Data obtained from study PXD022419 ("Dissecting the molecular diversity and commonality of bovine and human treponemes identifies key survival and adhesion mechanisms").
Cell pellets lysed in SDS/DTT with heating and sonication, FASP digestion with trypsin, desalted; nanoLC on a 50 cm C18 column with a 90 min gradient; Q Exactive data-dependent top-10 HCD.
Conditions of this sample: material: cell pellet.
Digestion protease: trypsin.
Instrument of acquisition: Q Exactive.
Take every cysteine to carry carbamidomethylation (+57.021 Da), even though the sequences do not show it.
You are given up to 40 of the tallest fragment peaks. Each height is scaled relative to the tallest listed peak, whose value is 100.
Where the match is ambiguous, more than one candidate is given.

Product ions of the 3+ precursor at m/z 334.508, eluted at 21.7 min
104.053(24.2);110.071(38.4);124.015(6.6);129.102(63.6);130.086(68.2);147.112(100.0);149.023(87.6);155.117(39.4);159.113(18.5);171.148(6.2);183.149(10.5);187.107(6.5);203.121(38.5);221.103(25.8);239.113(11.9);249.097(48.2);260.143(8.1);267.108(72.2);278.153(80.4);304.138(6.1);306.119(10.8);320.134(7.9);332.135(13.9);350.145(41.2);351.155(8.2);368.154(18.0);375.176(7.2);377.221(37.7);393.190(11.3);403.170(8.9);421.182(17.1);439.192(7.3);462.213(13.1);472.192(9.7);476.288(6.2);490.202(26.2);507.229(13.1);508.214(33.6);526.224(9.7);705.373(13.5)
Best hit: EHTASVVMK
Probability: 99%
Close rivals: none found
Modified residues: none | Theoretical neutral mass: 1000.5012 Da | Protein: Small ribosomal subunit protein uS15 (rpsO, A0AA87NUW7) | Position in protein: 6-14 | Observed mass: 1000.502 Da
Fragment matches: 147.112 (y1); 278.153 (y2); 377.221 (y3); 476.288 (y4); 267.108 (b2); 368.154 (b3); 439.192 (b4); 526.224 (b5); 129.102 (y1-H2O); 130.086 (y1-NH3); 260.143 (y2-H2O); 249.097 (b2-H2O); 350.145 (b3-H2O); 421.182 (b4-H2O); 508.214 (b5-H2O); 239.113 (a2); 159.113 (internal-SV-CO); 187.107 (internal-SV); 104.053 (Imm-M); 110.071 (Imm-H)